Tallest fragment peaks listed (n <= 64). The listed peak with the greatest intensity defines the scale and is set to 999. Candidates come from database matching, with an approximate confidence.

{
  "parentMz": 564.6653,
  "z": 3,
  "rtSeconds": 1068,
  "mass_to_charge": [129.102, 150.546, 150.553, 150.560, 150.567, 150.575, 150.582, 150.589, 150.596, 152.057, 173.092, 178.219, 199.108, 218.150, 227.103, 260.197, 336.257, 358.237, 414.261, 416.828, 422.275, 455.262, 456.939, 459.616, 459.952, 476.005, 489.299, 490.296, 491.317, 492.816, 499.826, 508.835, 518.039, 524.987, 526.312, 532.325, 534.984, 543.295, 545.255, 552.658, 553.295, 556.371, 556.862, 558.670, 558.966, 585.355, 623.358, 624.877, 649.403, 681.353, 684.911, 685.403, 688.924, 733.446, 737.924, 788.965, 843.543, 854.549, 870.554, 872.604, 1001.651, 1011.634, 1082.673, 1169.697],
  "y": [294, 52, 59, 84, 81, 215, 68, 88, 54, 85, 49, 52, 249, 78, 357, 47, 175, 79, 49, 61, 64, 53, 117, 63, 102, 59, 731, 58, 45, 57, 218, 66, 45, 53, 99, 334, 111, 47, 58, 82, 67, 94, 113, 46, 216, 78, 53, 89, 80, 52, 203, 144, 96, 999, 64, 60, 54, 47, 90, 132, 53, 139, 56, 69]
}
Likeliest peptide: PEPAKSAPAPKKGSKKA (firm)
Modified residues: none
Molecular formula: C75H130N22O22
Calculated monoisotopic mass: 1690.9730 Da
Precursor error: +0.6 ppm
Matched intensity: 41%
Cleavages seen: 8 of 16
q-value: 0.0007
Marked peaks: 199.108 a2+, 218.150 y2+, 227.103 b2+, 422.275 y8++, 455.262 internal PAKSA, 489.299 y15+++, 490.296 y5+, 585.355 y12++, 649.403 y13++, 681.353 b7+, 733.446 y15++, 737.924 b15++, 788.965 y16-H2O++, 843.543 y8+, 1011.634 y10+, 1082.673 y11+, 1169.697 y12+

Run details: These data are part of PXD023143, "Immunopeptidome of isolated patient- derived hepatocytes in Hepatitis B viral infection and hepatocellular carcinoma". The sample comes from Homo sapiens. Conditions of this sample: extract: HLA-I bound peptides (immunoprecipitation). Take into account that no protease digestion was applied to these peptides. Instrument: Orbitrap Fusion Lumos; fragmentation: HCD.